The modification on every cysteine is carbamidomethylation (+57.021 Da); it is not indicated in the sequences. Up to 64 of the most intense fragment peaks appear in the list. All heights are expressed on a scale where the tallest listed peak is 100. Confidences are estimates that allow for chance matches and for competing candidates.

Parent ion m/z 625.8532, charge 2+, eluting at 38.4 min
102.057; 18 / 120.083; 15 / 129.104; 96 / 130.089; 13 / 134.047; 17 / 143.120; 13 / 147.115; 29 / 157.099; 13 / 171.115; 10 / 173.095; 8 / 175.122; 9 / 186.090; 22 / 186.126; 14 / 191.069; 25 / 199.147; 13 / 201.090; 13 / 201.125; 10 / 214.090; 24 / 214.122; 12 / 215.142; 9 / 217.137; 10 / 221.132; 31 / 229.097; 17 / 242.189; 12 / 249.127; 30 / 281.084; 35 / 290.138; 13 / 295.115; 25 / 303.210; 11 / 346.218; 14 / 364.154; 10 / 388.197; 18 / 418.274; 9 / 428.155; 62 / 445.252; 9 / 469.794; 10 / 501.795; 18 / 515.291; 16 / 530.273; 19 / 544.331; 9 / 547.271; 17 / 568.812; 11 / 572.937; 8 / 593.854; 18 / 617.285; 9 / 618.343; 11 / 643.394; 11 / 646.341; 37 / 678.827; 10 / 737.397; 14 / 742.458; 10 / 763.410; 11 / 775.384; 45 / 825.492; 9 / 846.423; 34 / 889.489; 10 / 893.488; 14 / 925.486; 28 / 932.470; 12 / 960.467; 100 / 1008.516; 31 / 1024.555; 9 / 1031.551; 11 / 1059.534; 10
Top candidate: TFIM[Oxidation]VKPDGVK, 90%
Modifications: oxidation on M4 | Chemical formula: C57H95N13O16S | Calculated mass: 1249.6740 Da | Mass error: +14.2 ppm | Bonds covered: 7 of 10 | Organism: Brochothrix thermosphacta | Neutral mass: 1249.692 Da
Interpreted peaks: {"120.083": "immonium F", "129.104": "y1-H2O", "130.089": "y1-NH3", "147.115": "y1", "221.132": "a2", "249.127": "b2", "303.210": "y3", "445.252": "y8++", "469.794": "y9-CH4SO++", "501.795": "y9++", "515.291": "y5", "593.854": "precursor-CH4SO++", "643.394": "y6", "742.458": "y7", "825.492": "y8-CH4SO", "889.489": "y8"}

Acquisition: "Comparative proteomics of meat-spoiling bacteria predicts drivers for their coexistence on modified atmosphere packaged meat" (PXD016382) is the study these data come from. Sample conditions: material: bacterial cells; medium: meat simulation medium; time: exponential growth phase. Digestion of the proteins employed trypsin. Fragmentation by HCD; spectra measured on Q Exactive HF-X.